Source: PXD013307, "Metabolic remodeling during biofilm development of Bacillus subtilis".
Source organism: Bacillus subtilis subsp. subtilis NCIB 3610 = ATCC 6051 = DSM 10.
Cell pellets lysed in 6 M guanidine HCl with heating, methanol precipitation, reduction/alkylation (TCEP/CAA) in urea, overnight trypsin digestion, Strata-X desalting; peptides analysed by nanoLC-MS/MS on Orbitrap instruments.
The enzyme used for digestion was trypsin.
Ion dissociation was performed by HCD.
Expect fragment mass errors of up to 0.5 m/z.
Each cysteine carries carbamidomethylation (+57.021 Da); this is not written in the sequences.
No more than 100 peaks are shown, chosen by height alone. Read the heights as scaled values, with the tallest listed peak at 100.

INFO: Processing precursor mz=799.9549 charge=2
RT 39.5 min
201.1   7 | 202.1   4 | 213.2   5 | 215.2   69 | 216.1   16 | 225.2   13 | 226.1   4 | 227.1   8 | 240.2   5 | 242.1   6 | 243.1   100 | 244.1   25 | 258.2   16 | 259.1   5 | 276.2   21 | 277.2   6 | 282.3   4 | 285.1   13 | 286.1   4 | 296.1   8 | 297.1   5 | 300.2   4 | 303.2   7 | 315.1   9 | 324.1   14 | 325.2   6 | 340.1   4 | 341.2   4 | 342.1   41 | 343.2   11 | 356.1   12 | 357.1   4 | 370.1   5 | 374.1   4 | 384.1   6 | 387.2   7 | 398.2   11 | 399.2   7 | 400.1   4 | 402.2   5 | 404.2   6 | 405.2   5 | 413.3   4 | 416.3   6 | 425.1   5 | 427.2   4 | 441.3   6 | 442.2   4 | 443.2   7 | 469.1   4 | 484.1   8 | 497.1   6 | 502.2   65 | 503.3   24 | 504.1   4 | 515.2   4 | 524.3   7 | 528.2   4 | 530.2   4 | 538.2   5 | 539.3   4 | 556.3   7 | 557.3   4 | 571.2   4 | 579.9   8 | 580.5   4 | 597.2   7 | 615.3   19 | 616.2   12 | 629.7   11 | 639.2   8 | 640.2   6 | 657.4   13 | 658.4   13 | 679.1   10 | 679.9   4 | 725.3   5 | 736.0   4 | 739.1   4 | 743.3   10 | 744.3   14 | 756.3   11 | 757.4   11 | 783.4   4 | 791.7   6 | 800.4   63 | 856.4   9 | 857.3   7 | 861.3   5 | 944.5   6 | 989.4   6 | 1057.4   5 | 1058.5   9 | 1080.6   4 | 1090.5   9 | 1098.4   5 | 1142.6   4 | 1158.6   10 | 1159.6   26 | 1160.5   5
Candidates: {"ELVVTNSIKLPEEK": "near certain"}
Mods: none
Theoretical neutral mass: 1597.8927 Da
Cleavages seen: 7 of 13
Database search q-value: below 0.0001
Protein: Ribose-phosphate pyrophosphokinase (prs, P14193)
Location: 272-285
Organism: Bacillus subtilis
Fragment ions:
276.2 y2 +EK
405.2 y3 +E
502.2 y4 +P
615.3 y5 +L
1158.6 y10
579.9 y10²⁺
629.7 y11²⁺ +V
679.1 y12²⁺ +V
243.1 b2 +EL
342.1 b3 +V
441.3 b4 +V
258.2 y2-H2O
387.2 y3-H2O
225.2 b2-H2O
324.1 b3-H2O
524.3 b5-H2O
639.2 b6-NH3
1080.6 b10-NH3
215.2 a2
413.3 a4
743.3 b7 or y6
856.4 b8 or y7
503.3 y4 M+1